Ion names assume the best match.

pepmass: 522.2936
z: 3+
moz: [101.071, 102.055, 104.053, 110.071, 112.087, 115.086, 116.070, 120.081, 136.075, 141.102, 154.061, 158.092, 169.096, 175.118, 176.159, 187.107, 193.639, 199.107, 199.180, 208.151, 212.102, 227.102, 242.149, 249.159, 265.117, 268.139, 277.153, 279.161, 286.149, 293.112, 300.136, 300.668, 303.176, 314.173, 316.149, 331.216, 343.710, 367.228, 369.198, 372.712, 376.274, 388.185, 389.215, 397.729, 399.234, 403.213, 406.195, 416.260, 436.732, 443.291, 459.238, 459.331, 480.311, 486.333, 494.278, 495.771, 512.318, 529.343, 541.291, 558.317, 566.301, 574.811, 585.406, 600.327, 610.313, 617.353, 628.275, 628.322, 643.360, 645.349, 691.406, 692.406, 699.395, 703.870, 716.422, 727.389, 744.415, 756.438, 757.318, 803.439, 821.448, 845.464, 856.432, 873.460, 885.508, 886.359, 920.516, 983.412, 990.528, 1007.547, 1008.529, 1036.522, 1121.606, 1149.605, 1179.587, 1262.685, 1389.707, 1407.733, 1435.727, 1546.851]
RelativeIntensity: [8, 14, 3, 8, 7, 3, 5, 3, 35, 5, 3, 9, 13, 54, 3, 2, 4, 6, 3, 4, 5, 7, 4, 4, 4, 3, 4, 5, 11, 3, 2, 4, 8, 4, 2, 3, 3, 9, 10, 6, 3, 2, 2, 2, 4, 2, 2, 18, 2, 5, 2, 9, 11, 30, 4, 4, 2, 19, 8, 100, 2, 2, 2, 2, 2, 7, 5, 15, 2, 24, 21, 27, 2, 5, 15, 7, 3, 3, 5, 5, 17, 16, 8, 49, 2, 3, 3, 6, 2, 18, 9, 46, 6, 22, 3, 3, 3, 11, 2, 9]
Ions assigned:
101.071  imm. Q
102.055  imm. E
112.087  imm. R-NH3
136.075  imm. Y
158.092  y(1)-NH3
169.096  internal SV-H2O
175.118  y(1)
187.107  internal SV
193.639  b(1)^2
242.149  internal LQ
249.159  internal YL-CO
265.117  internal EY-CO
277.153  internal YL
286.149  y(2)-NH3
293.112  internal EY
303.176  y(2)
314.173  b(4)-H2O^2
316.149  internal SVE
372.712  b(5)^2
388.185  internal EYL-H2O
399.234  y(3)-NH3
406.195  internal EYL
416.260  y(3)
443.291  b(2)
512.318  y(4)-NH3
529.343  y(4)
541.291  b(3)-NH3
558.317  b(3)
566.301  b(8)-H2O^2
617.353  a(4)
628.322  b(4)-NH3
645.349  b(4)
692.406  y(5)
716.422  a(5)
727.389  b(5)-NH3
744.415  b(5)
803.439  y(6)-H2O
821.448  y(6)
845.464  a(6)
856.432  b(6)-NH3
873.460  b(6)
920.516  y(7)
990.528  y(8)-NH3
1007.547  y(8)
1008.529  a(7)
1036.522  b(7)
1121.606  a(8)
1149.605  b(8)
1179.587  y(10)
1262.685  b(9)
Interpretation: (+229.16)-RGDSVEYLLQR, confident
PTMs: a TMT 6/10/11-plex tag on the N-terminus
Chemical formula: C65[13C]4H114N19[15N]O21
Theoretical neutral mass: 1563.8572 Da
Mass error: +1.1 ppm
Bond coverage: 10 of 10
Protein's organism: Nematostella vectensis
Neutral mass: 1563.859 Da

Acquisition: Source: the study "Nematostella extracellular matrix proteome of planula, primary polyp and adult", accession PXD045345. organism=Nematostella vectensis. Proteolysis: trypsin. Which instrument? Q Exactive.